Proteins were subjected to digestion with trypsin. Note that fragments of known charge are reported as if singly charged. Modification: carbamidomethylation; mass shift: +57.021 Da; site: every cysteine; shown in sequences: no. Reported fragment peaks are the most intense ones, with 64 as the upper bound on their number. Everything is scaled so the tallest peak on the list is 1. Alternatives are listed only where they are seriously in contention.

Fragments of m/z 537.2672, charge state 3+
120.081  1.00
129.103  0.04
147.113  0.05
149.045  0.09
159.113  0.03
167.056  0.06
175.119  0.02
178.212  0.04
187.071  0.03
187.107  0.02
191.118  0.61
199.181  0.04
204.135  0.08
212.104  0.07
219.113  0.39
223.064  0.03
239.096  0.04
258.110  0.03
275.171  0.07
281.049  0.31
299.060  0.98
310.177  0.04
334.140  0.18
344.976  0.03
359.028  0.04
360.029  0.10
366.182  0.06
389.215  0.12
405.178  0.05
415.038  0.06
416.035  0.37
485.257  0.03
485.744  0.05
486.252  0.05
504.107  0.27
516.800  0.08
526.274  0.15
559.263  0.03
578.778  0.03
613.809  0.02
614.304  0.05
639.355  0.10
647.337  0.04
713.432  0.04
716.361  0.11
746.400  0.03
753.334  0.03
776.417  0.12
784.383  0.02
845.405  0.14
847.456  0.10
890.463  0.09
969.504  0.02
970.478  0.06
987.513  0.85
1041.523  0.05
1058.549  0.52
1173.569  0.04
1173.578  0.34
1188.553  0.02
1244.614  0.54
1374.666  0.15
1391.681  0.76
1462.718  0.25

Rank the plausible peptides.
FAFADAPNHLHNAGK
How sure: very strong

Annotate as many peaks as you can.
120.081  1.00 [immonium F]
129.103  0.04 [y1-18]
147.113  0.05 [y1]
149.045  0.09 [n/a]
159.113  0.03 [n/a]
167.056  0.06 [n/a]
175.119  0.02 [n/a]
178.212  0.04 [n/a]
187.071  0.03 [int AD]
187.107  0.02 [y2-17]
191.118  0.61 [a2]
199.181  0.04 [n/a]
204.135  0.08 [y2]
212.104  0.07 [int PN]
219.113  0.39 [b2]
223.064  0.03 [n/a]
239.096  0.04 [n/a]
258.110  0.03 [int ADA]
275.171  0.07 [y3]
281.049  0.31 [n/a]
299.060  0.98 [n/a]
310.177  0.04 [n/a]
334.140  0.18 [int FAD]
344.976  0.03 [n/a]
359.028  0.04 [n/a]
360.029  0.10 [n/a]
366.182  0.06 [b3]
389.215  0.12 [y4]
405.178  0.05 [int AFAD]
415.038  0.06 [n/a]
416.035  0.37 [n/a]
485.257  0.03 [n/a]
485.744  0.05 [y9-17^2+]
486.252  0.05 [n/a]
504.107  0.27 [n/a]
516.800  0.08 [n/a]
526.274  0.15 [y5]
559.263  0.03 [n/a]
578.778  0.03 [y11-17^2+]
613.809  0.02 [y12-18^2+]
614.304  0.05 [n/a]
639.355  0.10 [y6]
647.337  0.04 [n/a]
713.432  0.04 [n/a]
716.361  0.11 [n/a]
746.400  0.03 [n/a]
753.334  0.03 [n/a]
776.417  0.12 [y7]
784.383  0.02 [n/a]
845.405  0.14 [n/a]
847.456  0.10 [n/a]
890.463  0.09 [y8]
969.504  0.02 [n/a]
970.478  0.06 [y9-17]
987.513  0.85 [y9]
1041.523  0.05 [y10-17]
1058.549  0.52 [y10]
1173.569  0.04 [n/a]
1173.578  0.34 [y11]
1188.553  0.02 [n/a]
1244.614  0.54 [y12]
1374.666  0.15 [y13-17]
1391.681  0.76 [y13]
1462.718  0.25 [y14]

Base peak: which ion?
What appears at m/z 120.081 is immonium F, namely the immonium ion of phenylalanine.